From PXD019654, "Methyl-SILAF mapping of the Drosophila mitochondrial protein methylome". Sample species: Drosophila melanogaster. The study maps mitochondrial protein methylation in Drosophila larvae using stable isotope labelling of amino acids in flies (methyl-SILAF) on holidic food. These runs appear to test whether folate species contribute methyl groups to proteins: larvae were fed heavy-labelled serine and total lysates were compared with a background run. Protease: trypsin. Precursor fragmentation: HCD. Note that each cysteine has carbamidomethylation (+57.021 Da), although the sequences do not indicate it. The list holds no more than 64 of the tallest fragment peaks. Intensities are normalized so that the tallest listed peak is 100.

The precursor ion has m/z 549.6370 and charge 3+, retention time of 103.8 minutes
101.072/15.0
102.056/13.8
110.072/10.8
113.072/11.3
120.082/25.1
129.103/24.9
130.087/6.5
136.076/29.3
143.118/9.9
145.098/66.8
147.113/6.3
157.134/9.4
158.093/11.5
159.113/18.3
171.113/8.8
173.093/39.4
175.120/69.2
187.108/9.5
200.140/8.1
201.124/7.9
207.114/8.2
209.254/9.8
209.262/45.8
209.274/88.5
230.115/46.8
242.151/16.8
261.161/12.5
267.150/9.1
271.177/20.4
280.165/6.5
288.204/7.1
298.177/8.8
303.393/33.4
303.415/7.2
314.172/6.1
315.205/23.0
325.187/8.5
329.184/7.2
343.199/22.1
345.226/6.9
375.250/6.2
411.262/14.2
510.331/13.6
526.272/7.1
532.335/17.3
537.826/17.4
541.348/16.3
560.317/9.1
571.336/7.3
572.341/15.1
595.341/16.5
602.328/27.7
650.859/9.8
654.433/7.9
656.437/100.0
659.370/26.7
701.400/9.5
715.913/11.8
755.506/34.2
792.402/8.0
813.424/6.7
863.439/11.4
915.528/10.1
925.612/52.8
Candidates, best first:
1) ESLQDTYRLPVGIR (99%)
Chemical formula: C72H119N21O23
Precursor error: +6.3 ppm
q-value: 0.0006
Protein match: Beta-glucuronidase (betaGlu, Q9V9T9)
Protein's organism: Drosophila melanogaster
Peptide ends: one end was not made by the enzyme
Annotated peaks:
  175.120 y1
  288.204 y2
  345.226 y3
  541.348 y5
  271.177 y5++
  654.433 y6
  537.826 y9++
  595.341 y10++
  659.370 y11++
  715.913 y12++
  158.093 y1-NH3
  650.859 y11-NH3++
  102.056 a1
  329.184 internal SLQ
  101.072 Imm-Q
  136.076 Imm-Y